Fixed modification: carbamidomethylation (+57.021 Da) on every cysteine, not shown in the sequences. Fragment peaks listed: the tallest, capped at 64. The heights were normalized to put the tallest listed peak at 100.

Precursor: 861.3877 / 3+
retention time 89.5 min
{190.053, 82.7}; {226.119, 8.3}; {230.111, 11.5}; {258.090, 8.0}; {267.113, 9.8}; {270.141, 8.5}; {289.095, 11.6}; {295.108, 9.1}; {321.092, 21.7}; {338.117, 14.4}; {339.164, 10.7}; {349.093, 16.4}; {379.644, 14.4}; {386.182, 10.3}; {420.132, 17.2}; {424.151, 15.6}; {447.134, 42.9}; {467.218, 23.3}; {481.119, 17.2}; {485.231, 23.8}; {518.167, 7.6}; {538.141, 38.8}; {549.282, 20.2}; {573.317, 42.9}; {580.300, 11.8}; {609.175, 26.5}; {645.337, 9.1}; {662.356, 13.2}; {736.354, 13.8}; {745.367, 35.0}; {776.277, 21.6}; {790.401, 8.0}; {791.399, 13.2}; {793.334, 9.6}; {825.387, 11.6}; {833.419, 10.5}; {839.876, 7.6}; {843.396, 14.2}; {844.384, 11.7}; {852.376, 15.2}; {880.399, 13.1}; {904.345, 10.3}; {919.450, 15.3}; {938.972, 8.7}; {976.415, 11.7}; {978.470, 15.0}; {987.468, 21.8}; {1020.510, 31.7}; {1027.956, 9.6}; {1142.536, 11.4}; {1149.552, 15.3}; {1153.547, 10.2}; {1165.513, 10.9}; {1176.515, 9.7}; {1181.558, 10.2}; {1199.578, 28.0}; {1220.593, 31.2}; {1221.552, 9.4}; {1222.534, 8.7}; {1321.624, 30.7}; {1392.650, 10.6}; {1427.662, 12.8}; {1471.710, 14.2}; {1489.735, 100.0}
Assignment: (+42.01)-M(+15.99)MCGAPSATQPATAETQEISDTVK
Assignment confidence: likely
Close rivals: (+42.01)-MM(+15.99)CGAPSATQPATAETQEISDTVK [long shot]
The peaks do not settle the modification site.
Precursor neutral mass: 2581.141 Da
Assigned peaks (top candidate): 549.282 y5+, 662.356 y6+, 791.399 y7+, 919.450 y8+, 1020.510 y9+, 1149.552 y10+, 1220.593 y11+, 1321.624 y12+, 1392.650 y13+, 1489.735 y14+, 745.367 y14++, 938.972 y18++, 987.468 y19++, 190.053 b1+, 321.092 b2+, 481.119 b3+, 538.141 b4+, 609.175 b5+, 645.337 y6-NH3+, 1471.710 y14-H2O+, 736.354 y14-H2O++, 978.470 y19-H2O++, 226.119 int QP, 230.111 int TQ, 270.141 int PAT, 289.095 int CGA, 420.132 int MCGA, 485.231 int PSATQ

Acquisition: The biological material was derived from Cricetulus griseus. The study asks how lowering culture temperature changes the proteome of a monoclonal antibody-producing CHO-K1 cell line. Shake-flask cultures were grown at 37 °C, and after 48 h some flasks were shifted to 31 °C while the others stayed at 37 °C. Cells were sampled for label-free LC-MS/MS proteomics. Experimental condition: strain: CHO-K1 (monoclonal antibody producing); material: cells; medium: SFM-II; treatment: temperature shift to 31 °C. The proteins had been digested by trypsin. The peptide ions were fragmented by HCD; the mass spectrometer was Orbitrap Eclipse.